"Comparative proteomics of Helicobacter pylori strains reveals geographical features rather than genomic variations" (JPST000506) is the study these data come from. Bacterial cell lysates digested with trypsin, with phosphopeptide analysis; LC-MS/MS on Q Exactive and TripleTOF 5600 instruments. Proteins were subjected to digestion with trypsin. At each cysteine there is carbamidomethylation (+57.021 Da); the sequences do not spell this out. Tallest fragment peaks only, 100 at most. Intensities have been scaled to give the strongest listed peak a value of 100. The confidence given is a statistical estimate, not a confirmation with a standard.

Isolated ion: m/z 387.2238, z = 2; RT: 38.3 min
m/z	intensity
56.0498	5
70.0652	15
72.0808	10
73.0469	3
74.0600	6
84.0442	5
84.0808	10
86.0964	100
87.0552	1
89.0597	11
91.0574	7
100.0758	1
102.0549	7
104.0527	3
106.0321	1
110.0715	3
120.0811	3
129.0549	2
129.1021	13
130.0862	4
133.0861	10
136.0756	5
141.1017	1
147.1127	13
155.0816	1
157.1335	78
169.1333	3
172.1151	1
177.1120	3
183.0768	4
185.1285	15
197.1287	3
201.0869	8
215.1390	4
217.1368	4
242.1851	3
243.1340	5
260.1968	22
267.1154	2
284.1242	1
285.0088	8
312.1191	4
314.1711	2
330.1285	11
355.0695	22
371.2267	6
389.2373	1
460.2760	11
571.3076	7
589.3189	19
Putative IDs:
* ALEAELK 98%
Chemical formula: C34H60N8O12
Bonds covered: 5 of 6
Observed mass: 772.433 Da
Residues whose order the peaks leave open: A1-L2
Ion assignments:
ion	m/z
y1 +K	147.1127
y2 +L	260.1968
y3 +E	389.2373
y4 +A	460.2760
y5 +E	589.3189
b2 +AL	185.1285
b3 +E	314.1711
y1-H2O	129.1021
y1-NH3	130.0862
y2-H2O	242.1851
y3-H2O	371.2267
y5-H2O	571.3076
a2	157.1335
internal EA-H2O	183.0768
internal EA	201.0869
internal LE-CO	215.1390
internal LE	243.1340
internal EAE-H2O	312.1191
internal EAE	330.1285
imm E-H2O	84.0442
imm K-NH3	84.0808
imm L/I	86.0964
imm E	102.0549